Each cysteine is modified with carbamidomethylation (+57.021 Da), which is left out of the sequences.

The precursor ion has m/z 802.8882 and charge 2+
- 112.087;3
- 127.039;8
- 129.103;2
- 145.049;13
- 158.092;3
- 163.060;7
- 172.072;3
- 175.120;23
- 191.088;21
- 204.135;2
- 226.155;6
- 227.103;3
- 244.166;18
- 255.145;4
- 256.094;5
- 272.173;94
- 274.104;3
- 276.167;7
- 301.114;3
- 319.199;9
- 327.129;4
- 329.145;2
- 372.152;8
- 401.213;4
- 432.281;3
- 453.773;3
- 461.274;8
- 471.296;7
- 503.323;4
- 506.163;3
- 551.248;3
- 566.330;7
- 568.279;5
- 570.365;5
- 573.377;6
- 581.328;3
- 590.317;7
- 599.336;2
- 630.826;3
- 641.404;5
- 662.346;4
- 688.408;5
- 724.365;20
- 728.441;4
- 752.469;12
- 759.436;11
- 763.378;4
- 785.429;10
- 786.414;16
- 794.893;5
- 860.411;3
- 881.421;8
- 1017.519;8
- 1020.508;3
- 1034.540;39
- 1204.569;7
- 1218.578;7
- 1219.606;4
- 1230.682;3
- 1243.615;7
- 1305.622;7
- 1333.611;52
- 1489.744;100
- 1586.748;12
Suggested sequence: DGTAPEPGRPPEEPR [0.99]
Formula: C67H105N21O25; Calculated monoisotopic mass: 1603.7590 Da; Explained intensity: 58%; Bond coverage: 8 of 14; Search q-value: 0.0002; From protein: DUF881 domain-containing protein (SRIMR7_35855, A0ABY3ZDS9); Location: 12-26; Measured neutral mass: 1603.762 Da; Stretches of unproven order: G2-T3, P5-E6, P7-R9, P10-E12
Fragment ions: 175.12: y1 | 272.17: y2 | 401.21: y3 | 724.37: y6 | 1034.54: y9 | 630.83: y11²⁺ | 1489.74: y14 | 274.10: b3 | 881.42: b9 | 1204.57: b12 | 1333.61: b13 | 158.09: y1-NH3 | 255.15: y2-NH3 | 1017.52: y9-NH3 | 1243.62: y11-NH3 | 256.09: b3-H2O | 327.13: b4-H2O | 227.10: int. PE | 112.09: Imm-R-NH3

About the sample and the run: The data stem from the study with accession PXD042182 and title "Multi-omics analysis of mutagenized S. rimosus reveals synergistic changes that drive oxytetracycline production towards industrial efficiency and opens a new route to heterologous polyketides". The biological source of the sample is Streptomyces rimosus subsp. rimosus. Sample conditions: material: cells. Proteins were cut into peptides with trypsin. Acquired on Q Exactive HF. Multiply charged fragments may be listed at their singly charged m/z, since the data were charge-deconvoluted.